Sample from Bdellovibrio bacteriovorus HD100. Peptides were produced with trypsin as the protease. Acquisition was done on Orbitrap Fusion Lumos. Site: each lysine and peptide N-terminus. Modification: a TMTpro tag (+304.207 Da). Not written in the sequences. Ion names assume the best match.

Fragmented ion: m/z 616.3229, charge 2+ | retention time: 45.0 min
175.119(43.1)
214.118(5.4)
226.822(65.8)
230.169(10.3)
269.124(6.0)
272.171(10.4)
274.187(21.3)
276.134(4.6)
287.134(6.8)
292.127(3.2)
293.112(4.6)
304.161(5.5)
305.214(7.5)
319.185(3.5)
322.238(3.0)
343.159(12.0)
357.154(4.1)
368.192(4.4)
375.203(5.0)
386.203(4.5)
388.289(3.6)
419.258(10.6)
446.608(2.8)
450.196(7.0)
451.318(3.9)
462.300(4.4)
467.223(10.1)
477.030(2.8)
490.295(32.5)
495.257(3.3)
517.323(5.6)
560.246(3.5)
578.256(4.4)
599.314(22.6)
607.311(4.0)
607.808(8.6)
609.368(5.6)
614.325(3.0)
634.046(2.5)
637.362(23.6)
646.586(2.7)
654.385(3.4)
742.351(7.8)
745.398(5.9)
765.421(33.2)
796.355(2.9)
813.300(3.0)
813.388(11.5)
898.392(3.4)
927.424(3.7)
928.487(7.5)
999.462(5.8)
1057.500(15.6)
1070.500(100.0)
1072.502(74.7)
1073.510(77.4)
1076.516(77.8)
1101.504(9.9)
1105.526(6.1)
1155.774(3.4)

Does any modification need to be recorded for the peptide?
None.

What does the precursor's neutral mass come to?
1230.631 Da, from (m/z − 1.00728) × 2.

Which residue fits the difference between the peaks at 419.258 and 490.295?
The gap amounts to 71.037; the matching residue is alanine (A) at residue mass 71.037.

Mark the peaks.
175.119 y1+ +R, 304.161 y2+ +E, 467.223 y3+ +Y, 742.351 y5+ +FQ, 813.388 y6+ +A, 419.258 b1+ +N, 490.295 b2+ +A, 637.362 b3+ +F, 765.421 b4+ +Q, 928.487 b5+ +Y, 287.134 y2-NH3+, 450.196 y3-NH3+, 578.256 y4-NH3+, 796.355 y6-NH3+, 462.300 a2+, 609.368 a3+, 607.808 prec-NH3++, 305.214 intact tag

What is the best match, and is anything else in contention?
NAFQYER, 0.99

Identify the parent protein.
Amine oxidase, flavin-containing (Bd2540, Q6MK71), residues 185 to 191.

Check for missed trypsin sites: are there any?
Missed cleavages: none.

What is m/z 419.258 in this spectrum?
m/z 419.258 is identified as b1+, representing the first residue (N), charge 1+.